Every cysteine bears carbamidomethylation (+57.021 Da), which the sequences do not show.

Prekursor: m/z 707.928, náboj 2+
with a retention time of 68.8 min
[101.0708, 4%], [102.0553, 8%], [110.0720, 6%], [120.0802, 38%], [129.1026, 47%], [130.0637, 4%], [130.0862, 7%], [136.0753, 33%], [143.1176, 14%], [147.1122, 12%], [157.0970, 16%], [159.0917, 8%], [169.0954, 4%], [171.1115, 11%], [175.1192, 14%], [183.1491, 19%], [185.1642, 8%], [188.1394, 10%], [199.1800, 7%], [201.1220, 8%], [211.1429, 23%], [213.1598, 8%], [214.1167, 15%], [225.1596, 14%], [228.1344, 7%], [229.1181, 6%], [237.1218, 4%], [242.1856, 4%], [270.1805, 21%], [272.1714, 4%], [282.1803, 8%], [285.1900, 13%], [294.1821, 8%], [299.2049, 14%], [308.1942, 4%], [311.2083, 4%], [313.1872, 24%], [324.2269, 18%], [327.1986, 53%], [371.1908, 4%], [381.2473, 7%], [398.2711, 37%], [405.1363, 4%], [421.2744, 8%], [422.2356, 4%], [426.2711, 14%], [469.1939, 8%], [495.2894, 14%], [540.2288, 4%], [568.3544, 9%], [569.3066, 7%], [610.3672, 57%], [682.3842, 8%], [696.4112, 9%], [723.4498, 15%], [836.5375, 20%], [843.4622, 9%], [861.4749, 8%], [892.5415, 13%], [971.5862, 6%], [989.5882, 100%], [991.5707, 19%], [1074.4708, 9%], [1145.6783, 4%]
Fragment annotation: 147.1122 is y1 | 294.1821 is y2 | 422.2356 is y3 | 569.3066 is y4 | 682.3842 is y5 | 892.5415 is y7 | 989.5882 is y8 | 495.2894 is y8(2+) | 1145.6783 is y10 | 157.0970 is b2 | 270.1805 is b3 | 327.1986 is b4 | 426.2711 is b5 | 130.0862 is y1-NH3 | 129.1026 is a2 | 242.1856 is a3 | 299.2049 is a4 | 308.1942 is int PPL | 324.2269 is int PLL | 696.4112 is int PPLLFQ | 101.0708 is immonium Q | 120.0802 is immonium F
First choice: GVLGVPPLLFQFK - 99%
Theoretical neutral mass: 1413.8384 Da
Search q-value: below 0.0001
Precursor neutral mass: 1413.841 Da
Probably mixed in: QLEDALTGMDLVIIPAGIPR, charge 3, m/z 708.06; its peaks: 175.1192 is y1 | 272.1714 is y2 | 371.1908 is b3 | 610.3672 is y6 | 723.4498 is y7 | 836.5375 is y8 | 1074.4708 is b10

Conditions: Species: Arabidopsis thaliana. The study asks how heat stress changes the nuclear proteome of Arabidopsis seedlings. Nuclei were isolated from 15-day-old Col-0 seedlings at 22 °C, after 37 °C for 4 h or 24 h, and after 24 h recovery at 22 °C, with three biological replicates each, and analysed by label-free quantification. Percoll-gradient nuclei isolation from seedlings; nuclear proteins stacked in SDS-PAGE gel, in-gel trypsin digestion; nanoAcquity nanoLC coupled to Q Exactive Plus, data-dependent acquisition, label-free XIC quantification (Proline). Recorded for this sample: strain: Col-0; material: seedling nuclei; time: 15-day-old seedlings; medium: MS medium with 1% sucrose; extract: nuclear protein extract. The protein sample was treated with trypsin for digestion. These spectra were measured on Q Exactive Plus.